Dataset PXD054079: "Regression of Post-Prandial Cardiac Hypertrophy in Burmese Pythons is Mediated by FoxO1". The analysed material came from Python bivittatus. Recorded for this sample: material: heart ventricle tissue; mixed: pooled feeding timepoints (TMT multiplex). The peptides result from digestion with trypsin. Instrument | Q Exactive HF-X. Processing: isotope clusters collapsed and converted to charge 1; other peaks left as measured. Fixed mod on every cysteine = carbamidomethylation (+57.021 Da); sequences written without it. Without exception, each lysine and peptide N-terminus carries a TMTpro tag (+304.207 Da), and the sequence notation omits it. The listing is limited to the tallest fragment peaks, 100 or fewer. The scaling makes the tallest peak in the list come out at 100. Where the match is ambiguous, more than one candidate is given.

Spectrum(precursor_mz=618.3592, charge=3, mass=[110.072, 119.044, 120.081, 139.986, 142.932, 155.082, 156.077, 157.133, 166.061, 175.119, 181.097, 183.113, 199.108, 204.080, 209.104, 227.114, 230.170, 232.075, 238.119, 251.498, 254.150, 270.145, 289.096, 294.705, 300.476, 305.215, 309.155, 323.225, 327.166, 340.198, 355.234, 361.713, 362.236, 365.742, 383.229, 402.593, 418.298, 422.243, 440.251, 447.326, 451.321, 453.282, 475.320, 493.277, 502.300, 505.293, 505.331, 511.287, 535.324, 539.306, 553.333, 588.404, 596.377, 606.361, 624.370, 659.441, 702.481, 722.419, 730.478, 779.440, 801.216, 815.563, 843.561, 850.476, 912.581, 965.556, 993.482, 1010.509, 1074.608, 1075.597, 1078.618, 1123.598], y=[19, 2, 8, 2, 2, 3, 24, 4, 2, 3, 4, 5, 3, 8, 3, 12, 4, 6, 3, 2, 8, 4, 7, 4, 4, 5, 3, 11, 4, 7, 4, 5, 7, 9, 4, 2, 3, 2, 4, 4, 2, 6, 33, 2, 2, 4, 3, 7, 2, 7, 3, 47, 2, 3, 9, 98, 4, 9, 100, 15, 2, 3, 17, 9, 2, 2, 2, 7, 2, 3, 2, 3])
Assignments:
156.077 → y1
227.114 → y2
340.198 → y3
453.282 → y4
722.419 → y7
361.713 → y7 2+
779.440 → y8
850.476 → y9
1010.509 → y10
1123.598 → y11
362.236 → b1
475.320 → b2
588.404 → b3
659.441 → b4
730.478 → b5
843.561 → b6
209.104 → y2-H2O
447.326 → a2
702.481 → a5
815.563 → a6
155.082 → internal-GP
181.097 → internal-PT-H2O
199.108 → internal-PT
204.080 → internal-CA-CO
232.075 → internal-CA
270.145 → internal-PTA
289.096 → internal-CAG
327.166 → internal-AGPT
383.229 → internal-PTAL
110.072 → Imm-H
305.215 → whole tag
Best hit: GLIAAICAGPTALLAH (99%)
Modifications: only the fixed ones; Formula: C77[13C]7H142N20[15N]2O22S; Calculated mass: 1852.0565 Da; Explained intensity: 76%; Bond coverage: 13 of 15; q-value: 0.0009; From protein: Parkinson disease protein 7 homolog (PARK7, A0A9F5MPH5); Location: 150-165; Organism: Python bivittatus; Cleavage: one end was not made by the enzyme